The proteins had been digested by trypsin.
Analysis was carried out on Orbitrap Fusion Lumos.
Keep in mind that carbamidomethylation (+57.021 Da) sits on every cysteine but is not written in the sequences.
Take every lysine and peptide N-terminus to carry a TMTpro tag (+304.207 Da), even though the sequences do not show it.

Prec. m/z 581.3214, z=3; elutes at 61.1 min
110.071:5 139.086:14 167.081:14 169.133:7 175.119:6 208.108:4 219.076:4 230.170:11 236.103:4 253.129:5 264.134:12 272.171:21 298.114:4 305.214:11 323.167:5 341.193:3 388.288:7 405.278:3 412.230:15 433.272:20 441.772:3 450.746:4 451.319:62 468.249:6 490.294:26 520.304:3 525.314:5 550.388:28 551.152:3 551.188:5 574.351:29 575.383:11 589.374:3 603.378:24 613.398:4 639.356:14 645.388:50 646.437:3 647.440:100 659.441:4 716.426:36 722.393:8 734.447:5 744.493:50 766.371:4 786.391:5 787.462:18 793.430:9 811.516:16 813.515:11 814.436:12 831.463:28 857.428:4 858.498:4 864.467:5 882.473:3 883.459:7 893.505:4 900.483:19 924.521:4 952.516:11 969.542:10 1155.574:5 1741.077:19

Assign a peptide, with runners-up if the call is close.
QGLNNS[Phospho]PPVK (prob. 99%)

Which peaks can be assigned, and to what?
305.214: intact tag
405.278: a1
433.272: b1
451.319: y1
490.294: b2
550.388: y2
575.383: a3
603.378: b3
647.440: y3
744.493: y4
813.515: y5-H3PO4
814.436: b5-NH3
831.463: b5
900.483: b6-H3PO4

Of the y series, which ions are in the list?
y1, y2, y3 and y4.

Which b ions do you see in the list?
b1, b2, b3 and b5.

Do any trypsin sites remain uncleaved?
There are none.